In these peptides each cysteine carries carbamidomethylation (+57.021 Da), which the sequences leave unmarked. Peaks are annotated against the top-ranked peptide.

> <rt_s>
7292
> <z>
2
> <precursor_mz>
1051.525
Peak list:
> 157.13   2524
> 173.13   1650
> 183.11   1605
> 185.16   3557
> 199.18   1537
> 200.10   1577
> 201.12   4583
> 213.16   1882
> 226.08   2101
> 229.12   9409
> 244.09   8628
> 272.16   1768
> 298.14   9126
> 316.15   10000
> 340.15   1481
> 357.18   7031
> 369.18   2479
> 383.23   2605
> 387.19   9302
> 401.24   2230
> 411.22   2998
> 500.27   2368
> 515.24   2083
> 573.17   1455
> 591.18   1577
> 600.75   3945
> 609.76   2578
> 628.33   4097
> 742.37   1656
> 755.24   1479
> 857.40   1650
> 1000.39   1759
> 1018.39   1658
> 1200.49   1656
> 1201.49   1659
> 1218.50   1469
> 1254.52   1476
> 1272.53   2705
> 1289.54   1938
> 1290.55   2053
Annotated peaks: 229.12 (b2), 316.15 (b3), 500.27 (b5), 628.33 (b6), 742.37 (b7), 857.40 (b8), 1218.50 (b11), 1289.54 (b12), 213.16 (y2-H2O), 298.14 (b3-H2O), 411.22 (b4-H2O), 1200.49 (b11-H2O), 201.12 (a2), 200.10 (internal AQ), 244.09 (internal DQ), 272.16 (internal SLA), 357.18 (internal LDQ), 387.19 (internal DSLA), 1201.49 (b11-H2O 13C), 1290.55 (b12 13C)
Best match: IDSLAQNDCNSALDQLLVL
How sure: 90%
Modifications: only the fixed ones
Calculated mass: 2101.0361 Da
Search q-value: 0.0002
Source protein: 26S proteasome regulatory subunit RPN5 (RPN5, Q12250)
Taxon: Saccharomyces cerevisiae
Observed mass: 2101.035 Da
Termini: one end was not made by the enzyme
Order not fixed by the main ion series: I1-D2, L4-A5, C9-S11, L13-L19

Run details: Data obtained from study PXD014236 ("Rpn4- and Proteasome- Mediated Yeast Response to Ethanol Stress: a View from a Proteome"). The sample comes from Saccharomyces cerevisiae. The proteins were cleaved with trypsin. Measurements were performed with Q Exactive HF as the instrument.